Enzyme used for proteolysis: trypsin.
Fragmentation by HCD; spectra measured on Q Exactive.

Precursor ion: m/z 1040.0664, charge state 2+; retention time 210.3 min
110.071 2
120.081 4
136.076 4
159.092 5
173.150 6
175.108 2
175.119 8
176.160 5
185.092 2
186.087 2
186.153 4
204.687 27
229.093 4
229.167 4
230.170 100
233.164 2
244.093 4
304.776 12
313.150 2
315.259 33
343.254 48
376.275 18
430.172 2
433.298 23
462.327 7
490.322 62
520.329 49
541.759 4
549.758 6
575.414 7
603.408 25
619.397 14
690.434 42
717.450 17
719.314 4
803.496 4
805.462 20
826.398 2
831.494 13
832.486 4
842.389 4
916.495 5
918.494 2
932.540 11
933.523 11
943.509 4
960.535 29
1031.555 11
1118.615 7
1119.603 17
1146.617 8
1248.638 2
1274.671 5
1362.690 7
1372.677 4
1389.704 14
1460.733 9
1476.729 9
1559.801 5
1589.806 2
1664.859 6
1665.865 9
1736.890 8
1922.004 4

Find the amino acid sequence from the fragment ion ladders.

The precursor appears at m/z 1040.0664 with charge 2+; its neutral mass is 2078.118 Da.

y series, C-terminal residue first, counted from water plus a proton (19.018):
y1 376.275: +357.257 = K(+229.16)
y2 433.298: +57.023 = G
y3 520.329: +87.031 = S
y4 619.397: +99.068 = V
y5 690.434: +71.037 = A
y6 805.462: +115.028 = D
y7 933.523: +128.061 = Q
y8 1119.603: +186.080 = W
y9 1248.638: +129.035 = E
y10 1362.690: +114.052 = N
y11 1476.729: +114.039 = N
y12 1589.806: +113.077 = L/I
y13 1736.890: +147.084 = F
Whole peptide (MH+) minus the last y ion: 342.24 = L/I with the terminal +229.16

In the b series, reading runs from the N-terminus and begins at a proton (1.007):
b1 343.254: +342.247 = L/I with the terminal +229.16
b2 490.322: +147.068 = F
b3 603.408: +113.086 = L/I
b4 717.450: +114.042 = N
b5 831.494: +114.044 = N
b6 960.535: +129.041 = E
b7 1146.617: +186.082 = W
b8 1274.671: +128.054 = Q
b9 1389.704: +115.033 = D
b10 1460.733: +71.029 = A
b11 1559.801: +99.068 = V
Last b ion to whole peptide (MH+, less water): 501.31 = an unread stretch

Assigned peptide (tmt)-IFINNEWQDAVSGK(tmt), theoretical mass 2078.120 Da. The ladders do not distinguish L from I.

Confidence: 99%
Interpreted peaks:
230.170: intact tag
490.322: b2
520.329: y3
343.254: b1
690.434: y5
315.259: a1
960.535: b6
603.408: b3
433.298: y2
805.462: y6
376.275: y1
717.450: b4
1119.603: y8
1389.704: b9
619.397: y4
831.494: b5
933.523: y7
1031.555: parent-NH3²⁺
932.540: a6
1476.729: y11
1460.733: b10
1146.617: b7
1736.890: y13
1118.615: a7
462.327: a2
575.414: a3
1362.690: y10
916.495: y7-NH3
159.092: W immonium
1274.671: b8
1559.801: b11
1372.677: b9-NH3
120.081: F immonium
229.093: int(NN)
803.496: a5
244.093: int(NE)
943.509: b6-NH3
430.172: int(NEW)
1248.638: y9
1589.806: y12